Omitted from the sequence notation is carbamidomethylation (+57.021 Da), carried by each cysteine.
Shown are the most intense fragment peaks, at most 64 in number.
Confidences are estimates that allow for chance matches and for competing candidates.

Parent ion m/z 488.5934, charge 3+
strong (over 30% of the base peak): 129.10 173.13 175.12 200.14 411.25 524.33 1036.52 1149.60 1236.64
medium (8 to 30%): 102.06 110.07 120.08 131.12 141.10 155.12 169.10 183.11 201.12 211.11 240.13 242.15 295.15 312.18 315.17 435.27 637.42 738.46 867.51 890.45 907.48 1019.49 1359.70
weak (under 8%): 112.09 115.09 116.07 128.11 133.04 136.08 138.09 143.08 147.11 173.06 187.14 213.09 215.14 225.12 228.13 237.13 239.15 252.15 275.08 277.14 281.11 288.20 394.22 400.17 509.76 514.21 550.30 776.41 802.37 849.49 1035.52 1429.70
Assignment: NLSIENSRDFLR
How sure: very strong
Modifications: none | Formula: C62H102N20O21 | Theoretical neutral mass: 1462.7528 Da | Error: +3.8 ppm | Bonds covered: 8 of 11 | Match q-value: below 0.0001 | Source protein: S46 family peptidase (FUT82_12200, A0A0B7GRI3) | Residues: 272-283 | Residues the ladder does not order: N1-L2, N6-R8
Peak labels:
  102.06 immonium E
  112.09 immonium R-NH3
  120.08 immonium F
  173.13 internal LS-CO
  175.12 y1
  183.11 internal LS-H2O
  200.14 a2
  201.12 internal LS
  211.11 b2-NH3
  228.13 b2
  288.20 y2
  315.17 b3
  435.27 y3
  509.76 y8-H2O 2+
  550.30 y4
  776.41 y6-NH3
  890.45 y7-NH3
  907.48 y7
  1019.49 y8-NH3
  1036.52 y8
  1149.60 y9
  1236.64 y10
Probably mixed in: LQKPAACNSIETLLVHR/4 at m/z 488.27, with b2 242.15, y2 312.18, y3 411.25, y4 524.33, y5 637.42, y6 738.46, y7 867.51

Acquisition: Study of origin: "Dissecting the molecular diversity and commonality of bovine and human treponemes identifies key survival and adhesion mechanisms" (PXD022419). enzyme=trypsin. Note that the instrument was Q Exactive.